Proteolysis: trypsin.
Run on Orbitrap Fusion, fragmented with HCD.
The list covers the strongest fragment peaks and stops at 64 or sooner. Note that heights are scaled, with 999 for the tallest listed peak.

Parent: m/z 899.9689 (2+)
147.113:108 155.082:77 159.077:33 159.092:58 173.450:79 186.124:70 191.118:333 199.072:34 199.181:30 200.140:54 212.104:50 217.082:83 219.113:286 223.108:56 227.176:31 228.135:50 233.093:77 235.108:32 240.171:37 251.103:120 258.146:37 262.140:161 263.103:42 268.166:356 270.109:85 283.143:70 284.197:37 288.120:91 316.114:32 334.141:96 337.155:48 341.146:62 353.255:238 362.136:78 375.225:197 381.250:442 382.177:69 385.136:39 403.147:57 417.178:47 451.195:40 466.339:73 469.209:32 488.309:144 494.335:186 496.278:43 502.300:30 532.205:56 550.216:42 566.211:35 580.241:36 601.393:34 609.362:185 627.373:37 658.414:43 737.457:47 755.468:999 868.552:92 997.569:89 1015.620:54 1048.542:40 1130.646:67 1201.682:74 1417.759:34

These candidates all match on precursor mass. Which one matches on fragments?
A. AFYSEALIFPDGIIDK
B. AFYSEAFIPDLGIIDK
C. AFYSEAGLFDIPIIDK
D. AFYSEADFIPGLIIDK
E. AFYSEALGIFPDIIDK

Candidate D: AFYSEADFIPGLIIDK. Compare the matched b and y ions: 10 for A, 11 for B, 10 for C, 15 for D and 10 for E.

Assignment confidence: high
Assignments:
147.113 y1
262.140 y2
375.225 y3
488.309 y4
601.393 y5
658.414 y6
755.468 y7
868.552 y8
1015.620 y9
1130.646 y10
1201.682 y11
1417.759 y13
219.113 b2
382.177 b3
469.209 b4
737.457 y7-H2O
451.195 b4-H2O
580.241 b5-H2O
191.118 a2
155.082 PG internal
199.072 SE-H2O internal
199.181 LI-CO internal
217.082 SE internal
223.108 YS-CO internal
227.176 LI internal
233.093 YS-H2O internal
235.108 DF-CO internal
251.103 YS internal
263.103 DF internal
268.166 IPG internal
270.109 SEA-H2O internal
284.197 GLI internal
288.120 SEA internal
316.114 EAD internal
334.141 ADF internal
381.250 IPGL internal
403.147 SEAD internal
494.335 PGLII internal
609.362 PGLIID internal